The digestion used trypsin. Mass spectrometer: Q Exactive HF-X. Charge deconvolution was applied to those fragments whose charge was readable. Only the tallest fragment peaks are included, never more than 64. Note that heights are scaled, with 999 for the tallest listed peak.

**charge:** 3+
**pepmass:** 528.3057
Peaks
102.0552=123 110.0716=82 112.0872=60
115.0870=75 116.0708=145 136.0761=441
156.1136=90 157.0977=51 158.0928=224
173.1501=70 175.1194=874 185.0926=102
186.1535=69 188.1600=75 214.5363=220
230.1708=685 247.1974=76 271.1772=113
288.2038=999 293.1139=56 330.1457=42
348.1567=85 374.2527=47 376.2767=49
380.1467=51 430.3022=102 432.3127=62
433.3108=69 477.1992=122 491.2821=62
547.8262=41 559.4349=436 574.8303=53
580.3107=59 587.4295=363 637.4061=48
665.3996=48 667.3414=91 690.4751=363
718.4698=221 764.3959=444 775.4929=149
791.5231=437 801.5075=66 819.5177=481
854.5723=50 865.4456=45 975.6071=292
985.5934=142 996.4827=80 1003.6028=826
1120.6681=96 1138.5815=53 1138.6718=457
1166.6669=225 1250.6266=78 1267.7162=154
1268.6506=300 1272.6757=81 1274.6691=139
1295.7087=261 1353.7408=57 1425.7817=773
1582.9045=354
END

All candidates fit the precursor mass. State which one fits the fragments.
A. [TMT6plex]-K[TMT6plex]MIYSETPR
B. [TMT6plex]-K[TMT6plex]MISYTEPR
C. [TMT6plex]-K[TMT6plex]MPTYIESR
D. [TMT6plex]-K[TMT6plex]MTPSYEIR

Choice D ([TMT6plex]-K[TMT6plex]MTPSYEIR). Matched b and y fragment ions: 5 for A, 5 for B, 6 for C and 13 for D.

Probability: 99%
Assignments: 102.0552 is E immonium, 112.0872 is R-NH3 immonium, 136.0761 is Y immonium, 157.0977 is internal PS-CO, 158.0928 is y1-NH3, 175.1194 is y1, 185.0926 is internal PS, 230.1708 is cleaved tag, 271.1772 is y2-NH3, 288.2038 is y2, 293.1139 is internal YE, 330.1457 is internal PSY-H2O, 348.1567 is internal PSY, 380.1467 is internal SYE, 477.1992 is internal PSYE, 559.4349 is a1, 574.8303 is b6-H2O^2+, 580.3107 is y4, 587.4295 is b1, 667.3414 is y5, 690.4751 is a2, 718.4698 is b2, 764.3959 is y6, 791.5231 is a3, 801.5075 is b3-H2O, 819.5177 is b3, 865.4456 is y7, 975.6071 is a5, 985.5934 is b5-H2O, 996.4827 is y8, 1003.6028 is b5, 1138.6718 is a6, 1166.6669 is b6, 1267.7162 is a7, 1295.7087 is b7, 1582.9045 is prec